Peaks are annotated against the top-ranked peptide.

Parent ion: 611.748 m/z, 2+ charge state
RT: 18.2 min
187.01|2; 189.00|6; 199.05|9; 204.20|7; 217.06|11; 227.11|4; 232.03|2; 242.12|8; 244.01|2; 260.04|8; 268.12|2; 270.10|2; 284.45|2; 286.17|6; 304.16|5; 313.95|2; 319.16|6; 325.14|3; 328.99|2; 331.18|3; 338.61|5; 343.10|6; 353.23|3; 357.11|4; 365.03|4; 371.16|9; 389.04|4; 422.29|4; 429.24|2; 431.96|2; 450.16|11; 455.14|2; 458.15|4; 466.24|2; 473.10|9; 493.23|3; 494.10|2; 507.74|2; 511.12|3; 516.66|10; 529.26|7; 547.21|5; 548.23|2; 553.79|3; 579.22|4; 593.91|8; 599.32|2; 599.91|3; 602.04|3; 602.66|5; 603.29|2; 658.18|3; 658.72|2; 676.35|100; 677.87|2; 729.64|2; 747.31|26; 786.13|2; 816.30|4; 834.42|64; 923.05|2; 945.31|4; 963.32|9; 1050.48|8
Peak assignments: 204.20 y2, 319.16 y3, 450.16 y4, 579.22 y5, 676.35 y6, 338.61 y6^2+, 747.31 y7, 834.42 y8, 963.32 y9, 1050.48 y10, 260.04 b3, 389.04 b4, 547.21 b6, 816.30 y8-H2O, 945.31 y9-H2O, 516.66 y10-H2O^2+, 242.12 b3-H2O, 371.16 b4-H2O, 458.15 b5-H2O, 529.26 b6-H2O, 548.23 b6 13C
Call: GDSESAPEMDGK - 99%
Matched intensity: 67%; Backbone bonds with an ion: 9 of 11; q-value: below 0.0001

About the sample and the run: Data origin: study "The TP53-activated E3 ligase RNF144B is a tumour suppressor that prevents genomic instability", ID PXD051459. Species of origin: Mus musculus. The peptides come from proteins digested with trypsin. These are HCD spectra acquired on Orbitrap Eclipse. Fragment m/z values are accurate only to about 0.5.